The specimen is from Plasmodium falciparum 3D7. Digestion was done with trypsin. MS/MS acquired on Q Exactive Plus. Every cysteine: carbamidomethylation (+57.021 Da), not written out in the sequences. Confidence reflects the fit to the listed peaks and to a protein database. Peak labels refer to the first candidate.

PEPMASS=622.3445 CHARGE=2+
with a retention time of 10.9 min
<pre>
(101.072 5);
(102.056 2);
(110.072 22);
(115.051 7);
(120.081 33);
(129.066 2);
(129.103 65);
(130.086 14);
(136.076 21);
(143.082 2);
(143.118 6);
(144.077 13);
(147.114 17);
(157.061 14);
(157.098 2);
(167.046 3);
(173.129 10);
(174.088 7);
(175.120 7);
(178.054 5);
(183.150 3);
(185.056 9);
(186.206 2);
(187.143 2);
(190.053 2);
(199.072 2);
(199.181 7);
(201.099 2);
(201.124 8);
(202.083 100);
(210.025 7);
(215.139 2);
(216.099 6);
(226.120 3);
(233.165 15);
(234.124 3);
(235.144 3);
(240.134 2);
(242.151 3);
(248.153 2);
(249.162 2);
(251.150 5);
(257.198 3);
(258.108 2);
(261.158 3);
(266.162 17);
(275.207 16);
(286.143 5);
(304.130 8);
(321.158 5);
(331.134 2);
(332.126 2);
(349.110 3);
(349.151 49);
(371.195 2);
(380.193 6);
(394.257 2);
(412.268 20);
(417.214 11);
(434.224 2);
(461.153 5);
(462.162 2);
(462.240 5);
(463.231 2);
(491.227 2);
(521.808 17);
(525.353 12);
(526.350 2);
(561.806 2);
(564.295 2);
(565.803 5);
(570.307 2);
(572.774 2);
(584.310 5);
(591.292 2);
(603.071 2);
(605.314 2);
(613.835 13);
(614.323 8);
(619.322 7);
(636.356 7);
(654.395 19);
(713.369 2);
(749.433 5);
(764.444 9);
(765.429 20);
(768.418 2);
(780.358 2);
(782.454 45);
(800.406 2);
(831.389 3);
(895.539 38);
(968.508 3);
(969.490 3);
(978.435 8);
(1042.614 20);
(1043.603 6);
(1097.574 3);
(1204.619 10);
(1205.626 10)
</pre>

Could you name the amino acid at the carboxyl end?
Lysine (K).

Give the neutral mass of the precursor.
Computed: 1242.674 Da. Method: (m/z − 1.00728) × 2.

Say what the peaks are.
y1 +K 147.114 | y2 +K 275.207 | y3 +H 412.268 | y4 +I 525.353 | y5 +E 654.395 | y6 +Q 782.454 | y7 +I 895.539 | y8 +F 1042.614 | y8(2+) 521.808 | b2 +SN 202.083 | b3 +F 349.151 | b4 +I 462.240 | b8 969.490 | b9 +K 1097.574 | y1-18 129.103 | y1-17 130.086 | y2-18 257.198 | y3-18 394.257 | y6-18 764.444 | y6-17 765.429 | b2-17 185.056 | b3-17 332.126 | a2 174.088 | a3 321.158 | precursor-17(2+) 613.835 | int. IQ 242.151 | int. IH 251.150 | int. QE 258.108 | int. HK 266.162 | int. IQE 371.195 | int. EIH 380.193 | imm Q 101.072 | imm E 102.056 | imm H 110.072 | imm F 120.081

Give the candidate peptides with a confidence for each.
SNFIQEIHKK
How sure: 99%
Runners-up: -

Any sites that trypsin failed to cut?
1 missed, following K9.

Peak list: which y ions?
y1, y2, y3, y4, y5, y6, y7 and y8.

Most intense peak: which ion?
What appears at m/z 202.083 is b2, namely the first 2 residues (SN), charge 1+.

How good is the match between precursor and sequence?
+1.9 ppm, based on a calculated m/z of 622.3433.